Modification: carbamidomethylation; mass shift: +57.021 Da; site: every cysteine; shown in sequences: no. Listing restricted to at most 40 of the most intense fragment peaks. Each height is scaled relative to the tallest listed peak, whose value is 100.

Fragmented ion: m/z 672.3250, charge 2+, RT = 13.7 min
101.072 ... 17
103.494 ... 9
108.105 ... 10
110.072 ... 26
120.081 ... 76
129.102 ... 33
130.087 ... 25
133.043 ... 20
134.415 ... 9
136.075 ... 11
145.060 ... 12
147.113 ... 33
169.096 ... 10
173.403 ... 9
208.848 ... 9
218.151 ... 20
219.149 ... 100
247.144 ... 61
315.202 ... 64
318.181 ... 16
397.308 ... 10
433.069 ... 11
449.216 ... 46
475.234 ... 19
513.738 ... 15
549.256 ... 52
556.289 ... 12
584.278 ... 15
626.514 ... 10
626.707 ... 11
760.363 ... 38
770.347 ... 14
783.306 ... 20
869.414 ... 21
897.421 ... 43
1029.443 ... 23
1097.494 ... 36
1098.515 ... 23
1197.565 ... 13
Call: FVAEHGEVCPAK 99%
Formula: C59H90N16O18S
Matched intensity: 82%
Bonds covered: 9 of 11
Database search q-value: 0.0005
Residues whose order the peaks leave open: F1-V2, G6-E7
Peak identities:
101.072 ... 17 <unassigned>
103.494 ... 9 <unassigned>
108.105 ... 10 <unassigned>
110.072 ... 26 <immonium H>
120.081 ... 76 <immonium F>
129.102 ... 33 <y1-H2O>
130.087 ... 25 <y1-NH3>
133.043 ... 20 <immonium C(cam)>
134.415 ... 9 <unassigned>
136.075 ... 11 <unassigned>
145.060 ... 12 <unassigned>
147.113 ... 33 <y1>
169.096 ... 10 <internal-PA>
173.403 ... 9 <unassigned>
208.848 ... 9 <unassigned>
218.151 ... 20 <y2>
219.149 ... 100 <a2>
247.144 ... 61 <b2>
315.202 ... 64 <y3>
318.181 ... 16 <b3>
397.308 ... 10 <unassigned>
433.069 ... 11 <unassigned>
449.216 ... 46 <y8^2>
475.234 ... 19 <y4>
513.738 ... 15 <y9^2>
549.256 ... 52 <y10^2>
556.289 ... 12 <a5>
584.278 ... 15 <b5>
626.514 ... 10 <unassigned>
626.707 ... 11 <unassigned>
760.363 ... 38 <y7>
770.347 ... 14 <b7>
783.306 ... 20 <unassigned>
869.414 ... 21 <b8>
897.421 ... 43 <y8>
1029.443 ... 23 <b9>
1097.494 ... 36 <y10>
1098.515 ... 23 <unassigned>
1197.565 ... 13 <unassigned>

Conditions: Protease used: trypsin. The measurements used Q Exactive HF as the mass spectrometer and HCD for fragmentation.